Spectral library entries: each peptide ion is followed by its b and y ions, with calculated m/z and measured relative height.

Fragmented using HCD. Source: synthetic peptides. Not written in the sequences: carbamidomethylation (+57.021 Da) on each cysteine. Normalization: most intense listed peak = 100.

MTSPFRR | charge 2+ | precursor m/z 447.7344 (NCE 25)
(175.119,100%) = y1 / (233.095,57%) = b2 / (288.174,67%) = y4++ / (331.690,79%) = y5++ / (382.214,54%) = y6++ / (575.341,52%) = y4 / (662.373,50%) = y5 / (720.350,57%) = b6 / (763.421,22%) = y6

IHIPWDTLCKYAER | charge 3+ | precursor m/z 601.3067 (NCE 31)
(175.119,7%) = y1 / (251.150,66%) = b2 / (304.162,1%) = y2 / (364.234,31%) = b3 / (375.199,3%) = y3 / (413.697,3%) = y6++ / (470.239,1%) = y7++ / (520.763,7%) = y8++ / (538.262,9%) = y4 / (578.277,3%) = y9++ /
(666.357,6%) = y5 / (671.316,12%) = y10++ / (719.843,100%) = y11++ / (762.393,1%) = b6 / (776.385,25%) = y12++ / (826.388,12%) = y6 / (863.441,2%) = b7 / (939.472,4%) = y7 / (1040.519,4%) = y8 / (1155.546,8%) = y9 /
(1341.626,4%) = y10 / (1438.678,1%) = y11

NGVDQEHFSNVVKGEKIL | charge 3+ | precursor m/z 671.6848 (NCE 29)
(132.102,72%) = y1 / (172.072,76%) = b2 / (245.186,37%) = y2 / (271.140,73%) = b3 / (344.224,8%) = y6++ / (373.281,12%) = y3 / (386.167,8%) = b4 / (393.758,9%) = y7++ / (559.345,25%) = y5 / (564.739,12%) = b10++ /
(685.893,28%) = y12++ / (687.440,44%) = y6 / (786.508,23%) = y7 / (814.444,13%) = y14++ / (871.957,100%) = y15++ / (884.934,44%) = b16++ / (921.491,27%) = y16++ / (941.476,25%) = b17++ / (950.002,23%) = y17++ / (1128.470,11%) = b10 /
(1233.720,11%) = y11

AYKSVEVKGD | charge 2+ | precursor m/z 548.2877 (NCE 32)
(134.045,9%) = y1 / (191.066,15%) = y2 / (235.108,11%) = b2 / (319.161,71%) = y3 / (418.230,39%) = y4 / (431.237,77%) = y8++ / (450.235,19%) = b4 / (512.769,18%) = y9++ / (547.272,21%) = y5 / (549.303,10%) = b5 /
(646.341,31%) = y6 / (678.346,13%) = b6 / (733.373,100%) = y7 / (777.414,29%) = b7 / (861.468,55%) = y8 / (905.509,8%) = b8

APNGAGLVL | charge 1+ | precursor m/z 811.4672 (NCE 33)
(169.097,19%) = b2 / (231.170,10%) = y2 / (283.140,13%) = b3 / (340.162,100%) = b4 / (411.199,40%) = b5 / (468.220,50%) = b6 / (529.334,2%) = y6 / (581.304,79%) = b7 / (680.373,34%) = b8 / (740.430,15%) = y8

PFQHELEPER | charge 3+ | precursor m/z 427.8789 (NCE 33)
(175.119,42%) = y1 / (201.111,9%) = y3++ / (245.128,8%) = b2 / (255.627,15%) = b4++ / (304.162,8%) = y2 / (320.148,34%) = b5++ / (373.187,16%) = b3 / (376.690,6%) = b6++ / (401.214,100%) = y3 / (455.225,30%) = y7++ /
(510.246,30%) = b4 / (519.254,1%) = y8++ / (530.257,30%) = y4 / (592.788,7%) = y9++ / (639.289,15%) = b5 / (643.341,47%) = y5 / (752.373,3%) = b6 / (772.384,33%) = y6 / (909.442,21%) = y7

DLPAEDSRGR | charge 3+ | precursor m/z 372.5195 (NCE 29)
(175.119,15%) = y1 / (229.118,4%) = b2 / (232.140,3%) = y2 / (238.140,48%) = y4++ / (295.654,6%) = y5++ / (360.175,9%) = y6++ / (395.694,44%) = y7++ / (444.220,100%) = y8++ / (475.274,4%) = y4 / (590.300,2%) = y5 /
(719.343,2%) = y6 / (790.380,2%) = y7

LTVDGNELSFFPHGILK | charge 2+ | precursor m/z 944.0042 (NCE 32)
(147.113,12%) = y1 / (215.139,40%) = b2 / (260.197,18%) = y2 / (373.281,3%) = y3 / (429.234,7%) = b4 / (430.302,31%) = y4 / (567.361,14%) = y5 / (664.414,100%) = y6 / (729.341,9%) = b7 / (787.404,7%) = y14++ /
(811.482,35%) = y7 / (887.462,4%) = y16++ / (958.551,22%) = y8 / (1045.583,64%) = y9 / (1158.667,35%) = y10 / (1287.710,15%) = y11 / (1401.753,8%) = y12 / (1458.774,15%) = y13 / (1573.801,21%) = y14 / (1672.869,8%) = y15